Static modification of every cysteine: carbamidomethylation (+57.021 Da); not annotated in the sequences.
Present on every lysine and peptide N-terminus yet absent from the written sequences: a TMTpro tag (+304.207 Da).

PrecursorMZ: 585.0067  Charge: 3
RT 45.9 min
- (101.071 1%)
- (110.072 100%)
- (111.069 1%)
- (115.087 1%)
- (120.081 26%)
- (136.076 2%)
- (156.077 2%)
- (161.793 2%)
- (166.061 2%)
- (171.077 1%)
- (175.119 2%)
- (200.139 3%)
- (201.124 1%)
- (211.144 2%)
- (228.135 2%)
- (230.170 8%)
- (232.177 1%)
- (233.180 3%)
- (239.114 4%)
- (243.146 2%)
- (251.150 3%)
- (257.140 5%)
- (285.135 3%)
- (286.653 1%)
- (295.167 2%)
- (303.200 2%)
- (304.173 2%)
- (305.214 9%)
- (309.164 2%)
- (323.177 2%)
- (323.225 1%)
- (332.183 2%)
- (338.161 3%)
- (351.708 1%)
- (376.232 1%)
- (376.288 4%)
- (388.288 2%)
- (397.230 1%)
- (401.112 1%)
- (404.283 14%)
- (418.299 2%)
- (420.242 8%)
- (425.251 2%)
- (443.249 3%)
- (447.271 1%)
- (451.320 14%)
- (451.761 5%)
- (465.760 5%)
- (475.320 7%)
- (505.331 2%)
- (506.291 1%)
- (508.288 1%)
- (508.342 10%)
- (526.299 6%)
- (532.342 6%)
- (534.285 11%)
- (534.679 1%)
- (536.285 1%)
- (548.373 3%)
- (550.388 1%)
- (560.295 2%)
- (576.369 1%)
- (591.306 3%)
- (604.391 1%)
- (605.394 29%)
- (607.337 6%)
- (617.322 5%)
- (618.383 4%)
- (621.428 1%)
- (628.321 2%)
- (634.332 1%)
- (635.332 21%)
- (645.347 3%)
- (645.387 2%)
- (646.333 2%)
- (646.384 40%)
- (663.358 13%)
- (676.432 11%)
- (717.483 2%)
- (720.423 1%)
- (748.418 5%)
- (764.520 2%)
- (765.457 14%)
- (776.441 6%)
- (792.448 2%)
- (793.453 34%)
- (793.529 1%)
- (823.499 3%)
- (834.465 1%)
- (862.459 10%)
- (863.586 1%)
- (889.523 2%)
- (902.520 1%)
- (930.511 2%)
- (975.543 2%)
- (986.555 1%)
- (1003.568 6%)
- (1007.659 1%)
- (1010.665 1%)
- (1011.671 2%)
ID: VAGNFHFAPGK, very strong, 99%
Elemental formula: C70[13C]14H127N17[15N]4O19 | Monoisotopic mass: 1751.9968 Da | Bond coverage: 10 of 10 | Order not fixed by the main ion series: none
Assignments:
110.072 → imm(H)
646.384 → b4
793.453 → b5
605.394 → y3
120.081 → imm(F)
404.283 → b1
765.457 → a5
451.320 → y1
676.432 → y4
508.342 → y2
305.214 → whole tag
475.320 → b2
532.342 → b3
465.760 → b6^2
257.140 → FH-CO internal
376.288 → a1
285.135 → FH internal
823.499 → y5
303.200 → y3^2
930.511 → b6
902.520 → a6

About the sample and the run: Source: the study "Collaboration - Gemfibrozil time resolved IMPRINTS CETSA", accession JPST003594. Source organism: Homo sapiens. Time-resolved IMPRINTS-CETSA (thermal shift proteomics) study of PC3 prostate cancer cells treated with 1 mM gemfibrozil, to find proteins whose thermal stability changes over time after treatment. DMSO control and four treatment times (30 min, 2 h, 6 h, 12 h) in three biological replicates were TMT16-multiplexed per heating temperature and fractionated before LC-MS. PC3 cells treated with gemfibrozil or DMSO, heat-challenged at several temperatures, soluble proteins digested, TMT16 labelled and pooled per temperature, fractionated offline, analysed on a Q Exactive. Conditions of this sample: strain: PC3; fraction: 18. Protease: trypsin. The spectra come from Q Exactive, and fragmentation was by HCD.